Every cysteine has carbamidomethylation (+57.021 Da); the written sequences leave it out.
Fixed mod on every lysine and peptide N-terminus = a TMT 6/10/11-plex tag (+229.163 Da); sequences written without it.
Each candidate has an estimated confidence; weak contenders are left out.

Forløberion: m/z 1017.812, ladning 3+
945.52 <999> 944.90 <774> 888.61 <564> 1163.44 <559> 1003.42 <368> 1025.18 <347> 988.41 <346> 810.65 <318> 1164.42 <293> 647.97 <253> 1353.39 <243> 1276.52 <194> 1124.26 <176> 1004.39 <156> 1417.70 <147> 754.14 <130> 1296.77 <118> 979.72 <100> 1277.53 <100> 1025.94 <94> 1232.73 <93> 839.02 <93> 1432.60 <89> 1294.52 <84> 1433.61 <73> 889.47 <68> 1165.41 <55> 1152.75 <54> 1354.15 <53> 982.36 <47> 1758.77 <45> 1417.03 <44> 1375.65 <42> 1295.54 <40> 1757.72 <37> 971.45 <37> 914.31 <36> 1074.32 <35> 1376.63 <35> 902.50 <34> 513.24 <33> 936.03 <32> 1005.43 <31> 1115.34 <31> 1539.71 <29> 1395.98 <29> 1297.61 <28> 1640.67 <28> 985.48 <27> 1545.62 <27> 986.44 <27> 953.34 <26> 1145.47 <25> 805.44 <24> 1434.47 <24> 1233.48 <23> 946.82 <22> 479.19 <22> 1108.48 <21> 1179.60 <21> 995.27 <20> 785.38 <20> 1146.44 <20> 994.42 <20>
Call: APDAGGCLHADPDLGVLCPTGCQLQEA [0.99]
Modified residues: only the fixed ones | Elemental formula: C124[13C]4H204N35[15N]O44S3 | Share of listed intensity explained: 69% | Bond coverage: 17 of 26 | Taxon: Homo sapiens | Cleavage: one end was not made by the enzyme | Order not shown by the fragments: A1-D3, A4-L8, P12-D13, P19-T20, E26-A27
Fragment annotation:
b17++	944.90
b16++	888.61
y10	1163.44
y9	1003.42
b18++	1025.18
b14++	810.65
y10 isotope	1164.42
b11++	647.97
b24++	1353.39
y11	1276.52
b20++	1124.26
y9 isotope	1004.39
b13++	754.14
b23++	1296.77
y11 isotope	1277.53
b22++	1232.73
b15++	839.02
y13	1432.60
b11	1294.52
y13 isotope	1433.61
b21++	1152.75
b25++	1417.03
y12	1375.65
b11 isotope	1295.54
b8	971.45
y12 isotope	1376.63
b3	513.24
b17-H2O++	936.03
y9-H2O	985.48
y14	1545.62
b8-H2O	953.34
y10-H2O	1145.47
y7	805.44
b9	1108.48
b10	1179.60

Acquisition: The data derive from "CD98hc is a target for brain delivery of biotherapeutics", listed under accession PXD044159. Sample organism: Homo sapiens. Proteins were cut into peptides with trypsin. Fragmentation by CID; spectra measured on Orbitrap Fusion. Fragment masses are of low resolution, good to about 0.5 m/z.